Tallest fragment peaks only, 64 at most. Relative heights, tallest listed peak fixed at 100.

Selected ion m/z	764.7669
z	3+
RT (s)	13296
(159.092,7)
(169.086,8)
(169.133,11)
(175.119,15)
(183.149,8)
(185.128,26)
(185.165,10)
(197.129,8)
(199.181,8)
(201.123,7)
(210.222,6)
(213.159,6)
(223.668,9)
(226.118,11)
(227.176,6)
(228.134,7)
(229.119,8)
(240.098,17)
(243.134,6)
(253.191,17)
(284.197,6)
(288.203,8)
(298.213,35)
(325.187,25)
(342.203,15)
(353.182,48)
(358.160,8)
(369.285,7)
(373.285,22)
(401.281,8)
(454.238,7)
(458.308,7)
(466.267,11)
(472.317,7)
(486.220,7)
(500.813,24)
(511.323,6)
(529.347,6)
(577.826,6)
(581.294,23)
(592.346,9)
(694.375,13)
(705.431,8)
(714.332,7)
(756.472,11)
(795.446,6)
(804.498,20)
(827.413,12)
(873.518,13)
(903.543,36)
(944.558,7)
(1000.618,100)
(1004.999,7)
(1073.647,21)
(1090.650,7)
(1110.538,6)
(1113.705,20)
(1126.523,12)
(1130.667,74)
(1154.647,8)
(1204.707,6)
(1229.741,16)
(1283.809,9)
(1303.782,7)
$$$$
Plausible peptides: {"[Gln->pyro-Glu]-QQILDLEDAGILPVVLNFALK": 0.99}
Mods: cyclisation to pyroglutamate on the N-terminus
Chemical formula: C107H174N24O31
Theoretical neutral mass: 2291.2777 Da
Error: +0.5 ppm
Intensity explained: 39%
Backbone bonds with an ion: 11 of 20
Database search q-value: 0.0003
Protein match: Rough deal (rod, Q9V9W7)
Residues: 2065-2085
Measured neutral mass: 2291.279 Da
Residues whose order the peaks leave open: Q1-Q2, E7-A9, G10-I11, P13-V14, N17-K21
Identified fragments: 240.098 (b2), 284.197 (int GIL), 325.187 (a3), 342.203 (int ILD), 353.182 (b3), 358.160 (int DLE), 466.267 (b4), 500.813 (y9++), 581.294 (b5), 592.346 (y5), 694.375 (b6), 705.431 (y6), 804.498 (y7), 1000.618 (y9), 1113.705 (y10), 1283.809 (y12)

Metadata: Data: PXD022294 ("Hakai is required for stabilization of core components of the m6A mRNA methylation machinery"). Source species: Drosophila melanogaster. Sample conditions: strain: S2R+; material: cells; genotype: control knockdown (lacZ dsRNA). The digesting enzyme was trypsin. Recorded with HCD fragmentation (instrument: Q Exactive Plus).